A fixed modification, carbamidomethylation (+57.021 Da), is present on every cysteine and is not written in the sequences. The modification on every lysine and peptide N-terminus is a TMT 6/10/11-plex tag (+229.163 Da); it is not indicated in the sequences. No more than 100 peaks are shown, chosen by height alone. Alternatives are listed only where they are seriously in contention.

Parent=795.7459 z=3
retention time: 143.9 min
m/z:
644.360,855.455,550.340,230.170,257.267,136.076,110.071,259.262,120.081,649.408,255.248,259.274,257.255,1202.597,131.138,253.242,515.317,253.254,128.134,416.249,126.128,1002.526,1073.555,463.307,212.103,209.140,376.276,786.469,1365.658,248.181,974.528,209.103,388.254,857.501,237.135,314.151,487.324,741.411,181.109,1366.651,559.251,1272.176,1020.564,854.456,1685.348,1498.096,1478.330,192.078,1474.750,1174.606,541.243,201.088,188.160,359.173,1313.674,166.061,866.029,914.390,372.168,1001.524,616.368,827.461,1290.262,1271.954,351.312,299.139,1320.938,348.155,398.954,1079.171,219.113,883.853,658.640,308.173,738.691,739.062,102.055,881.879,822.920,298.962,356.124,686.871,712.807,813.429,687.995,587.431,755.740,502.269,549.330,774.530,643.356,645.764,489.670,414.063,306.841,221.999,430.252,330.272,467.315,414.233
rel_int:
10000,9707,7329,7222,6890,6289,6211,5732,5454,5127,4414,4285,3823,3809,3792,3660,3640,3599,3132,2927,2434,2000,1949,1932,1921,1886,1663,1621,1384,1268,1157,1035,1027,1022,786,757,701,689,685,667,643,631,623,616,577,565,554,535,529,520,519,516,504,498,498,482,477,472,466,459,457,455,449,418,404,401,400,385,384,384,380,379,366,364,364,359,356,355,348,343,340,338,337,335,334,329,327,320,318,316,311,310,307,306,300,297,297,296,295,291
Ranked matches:
- WVEPNFAEYYAHVSSK (confidence 99%)
Elemental formula: C107[13C]8H163N23[15N]2O30 | Theoretical neutral mass: 2384.2207 Da | Mass error: -2.0 ppm | Matched intensity: 67% | Residues whose order the peaks leave open: none
Fragment matches:
ion	m/z
imm E	102.06
imm H	110.07
imm F	120.08
tag reporter	126.13
tag reporter	128.13
tag reporter	131.14
imm Y	136.08
internal-AH-CO	181.11
internal-AE	201.09
internal-AH	209.10
internal-HV-CO	209.14
internal-PN	212.10
internal-FA	219.11
tag ion	230.17
internal-HV	237.14
internal-AHV	308.17
internal-FAE	348.16
internal-PNF	359.17
internal-YAH	372.17
y1	376.28
a1	388.25
b1	416.25
y2	463.31
a2	487.32
y7-NH3^2	502.27
b2	515.32
y3	550.34
internal-PNFAE	559.25
a3	616.37
b3	644.36
y4	649.41
b4	741.41
y5	786.47
y12^2	822.92
a5	827.46
b5	855.46
y6	857.50
a6	974.53
b6	1002.53
y7	1020.56
b7	1073.56
a8	1174.61
b8	1202.60
b9	1365.66
b9+i	1366.65

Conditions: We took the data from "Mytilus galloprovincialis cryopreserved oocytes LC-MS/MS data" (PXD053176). The biological source of the sample is Mytilus galloprovincialis. Experimental condition: material: oocytes; multiplexed conditions: seawater control, DMSO 1.5 M, ethylene glycol 1.5 M, each cryoprotectant with flash freezing or monitored slow freezing; fraction: 7. Proteins were proteolysed with trypsin. These spectra were measured on LTQ Orbitrap Elite.